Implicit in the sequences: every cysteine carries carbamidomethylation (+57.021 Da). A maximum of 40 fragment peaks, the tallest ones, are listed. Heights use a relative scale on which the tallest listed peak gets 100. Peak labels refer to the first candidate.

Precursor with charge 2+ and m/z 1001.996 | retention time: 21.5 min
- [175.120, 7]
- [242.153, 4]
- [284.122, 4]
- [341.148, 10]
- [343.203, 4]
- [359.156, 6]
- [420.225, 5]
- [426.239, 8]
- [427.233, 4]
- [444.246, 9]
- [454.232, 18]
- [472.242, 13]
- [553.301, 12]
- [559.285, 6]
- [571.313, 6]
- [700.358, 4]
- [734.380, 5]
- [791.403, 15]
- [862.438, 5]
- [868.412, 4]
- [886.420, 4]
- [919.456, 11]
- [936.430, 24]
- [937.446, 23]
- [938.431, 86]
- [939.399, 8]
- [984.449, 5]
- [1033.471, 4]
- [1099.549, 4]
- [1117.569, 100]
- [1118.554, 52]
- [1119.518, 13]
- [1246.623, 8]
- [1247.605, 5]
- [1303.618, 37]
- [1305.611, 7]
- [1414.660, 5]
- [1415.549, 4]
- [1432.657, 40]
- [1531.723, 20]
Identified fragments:
175.120	y1
420.225	y4
734.380	y8
791.403	y9
862.438	y10
919.456	y11
1117.569	y13
559.285	y13++
1246.623	y14
1303.618	y15
1432.657	y16
1531.723	y17
359.156	b4
472.242	b5
571.313	b6
700.358	b7
886.420	b9
1099.549	y13-H2O
1414.660	y16-H2O
284.122	b3-H2O
341.148	b4-H2O
454.232	b5-H2O
553.301	b6-H2O
868.412	b9-H2O
444.246	a5
Suggested sequence: ETAGLVEGEPTGAGGGSLSASR [0.99]
Explained intensity: 59%
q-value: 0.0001
Organism: Homo sapiens
Measured neutral mass: 2001.977 Da
Stretches of unproven order: E1-G4, P10-T11, G15-L18, S19-S21

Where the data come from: The sample derives from Homo sapiens. Pediatric focal segmental glomerulosclerosis patients were compared by steroid response to find proteins and pathways linked to steroid resistance. Formalin-fixed paraffin-embedded renal biopsies from steroid-sensitive and steroid-resistant patients were profiled by label-free LC-MS/MS proteomics. Sample conditions: material: kidney biopsy, formalin-fixed paraffin-embedded; clinical group: focal segmental glomerulosclerosis (children). Protein cleavage by trypsin. Measured on Q Exactive HF (HCD).